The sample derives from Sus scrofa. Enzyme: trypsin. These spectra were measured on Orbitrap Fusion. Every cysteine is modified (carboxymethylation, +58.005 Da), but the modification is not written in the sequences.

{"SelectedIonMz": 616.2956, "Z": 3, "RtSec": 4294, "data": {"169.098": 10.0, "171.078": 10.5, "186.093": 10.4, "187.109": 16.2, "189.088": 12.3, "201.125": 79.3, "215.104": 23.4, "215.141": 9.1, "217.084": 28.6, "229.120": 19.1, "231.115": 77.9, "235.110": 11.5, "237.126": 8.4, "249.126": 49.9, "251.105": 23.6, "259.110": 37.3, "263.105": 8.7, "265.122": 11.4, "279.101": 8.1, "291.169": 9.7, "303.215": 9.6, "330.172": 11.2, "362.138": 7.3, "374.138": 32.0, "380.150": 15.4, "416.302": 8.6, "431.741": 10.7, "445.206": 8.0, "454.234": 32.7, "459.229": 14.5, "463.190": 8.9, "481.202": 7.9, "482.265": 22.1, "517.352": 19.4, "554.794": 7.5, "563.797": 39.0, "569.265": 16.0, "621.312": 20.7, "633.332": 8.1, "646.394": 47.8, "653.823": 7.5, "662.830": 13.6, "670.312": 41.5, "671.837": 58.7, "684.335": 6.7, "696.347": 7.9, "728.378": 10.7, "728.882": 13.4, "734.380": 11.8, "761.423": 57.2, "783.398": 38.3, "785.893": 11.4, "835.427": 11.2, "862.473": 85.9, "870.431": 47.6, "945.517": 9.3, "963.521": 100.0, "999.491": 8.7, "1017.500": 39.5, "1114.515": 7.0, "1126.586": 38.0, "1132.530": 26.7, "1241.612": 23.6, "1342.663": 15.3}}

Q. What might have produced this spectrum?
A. EFDITDYTTDETLRK 0.99

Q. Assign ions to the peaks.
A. y2 at 303.215; y3 at 416.302; y4 at 517.352; y5 at 646.394; y6 at 761.423; y7 at 862.473; y7++ at 431.741; y8 at 963.521; y8++ at 482.265; y9 at 1126.586; y9++ at 563.797; y10 at 1241.612; y10++ at 621.312; y11 at 1342.663; y11++ at 671.837; y12++ at 728.378; y13++ at 785.893; y8-H2O at 945.517; y9-H2O++ at 554.794; y11-H2O++ at 662.830; b2-H2O at 259.110; b3-H2O at 374.138; a2 at 249.126; int(TD-CO) at 189.088; int(DI-CO) at 201.125; int(IT) at 215.141; int(TD) at 217.084; int(DI) at 229.120; int(FD-CO) at 235.110; int(YT-CO) at 237.126; int(DY-CO) at 251.105; int(FD) at 263.105; int(YT) at 265.122; int(DY) at 279.101; int(DIT) at 330.172; int(TDY-H2O) at 362.138; int(TDY) at 380.150; int(TDYT) at 481.202; y12++ M+1 at 728.882

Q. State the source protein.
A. Collagen alpha-5(VI) chain (COL6A5, A0A8D1H7U8), residues 488 to 502; the same sequence is also encoded elsewhere (other genes: 12).

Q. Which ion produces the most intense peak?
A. mz=963.521; ion=y8; description=the last 8 residues (TTDETLRK), charge 1+

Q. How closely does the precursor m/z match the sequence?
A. We calculate m/z 616.2950, so the error is +0.9 ppm.

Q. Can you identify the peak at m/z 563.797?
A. The peak at m/z 563.797 comes from y9++, that is, the last 9 residues (YTTDETLRK), charge 2+.